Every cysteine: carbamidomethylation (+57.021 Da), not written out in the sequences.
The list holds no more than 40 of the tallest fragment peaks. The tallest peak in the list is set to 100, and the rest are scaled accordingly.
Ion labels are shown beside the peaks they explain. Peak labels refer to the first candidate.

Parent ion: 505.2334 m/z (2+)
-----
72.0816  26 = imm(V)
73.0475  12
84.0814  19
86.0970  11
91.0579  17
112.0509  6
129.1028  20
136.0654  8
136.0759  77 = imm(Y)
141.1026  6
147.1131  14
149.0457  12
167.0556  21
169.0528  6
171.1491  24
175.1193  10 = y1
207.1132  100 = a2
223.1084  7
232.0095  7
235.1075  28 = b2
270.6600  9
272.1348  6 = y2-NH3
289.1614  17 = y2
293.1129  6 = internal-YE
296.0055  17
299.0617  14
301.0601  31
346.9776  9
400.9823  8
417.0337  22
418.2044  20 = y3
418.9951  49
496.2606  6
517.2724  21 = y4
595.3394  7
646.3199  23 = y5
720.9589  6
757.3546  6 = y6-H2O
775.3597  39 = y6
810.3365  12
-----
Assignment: AYEEVENR
How sure: 99%
Modifications: none; Precursor error: +1.0 ppm; Matched intensity: 50%; Cleavages seen: 6 of 7; Observed mass: 1008.452 Da; Order taken from the database: A1-Y2

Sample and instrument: The sample derives from Staphylococcus aureus. The sample: material: cytoplasmic proteins; method: label-free nanoLC-MS/MS. Proteolysis: trypsin.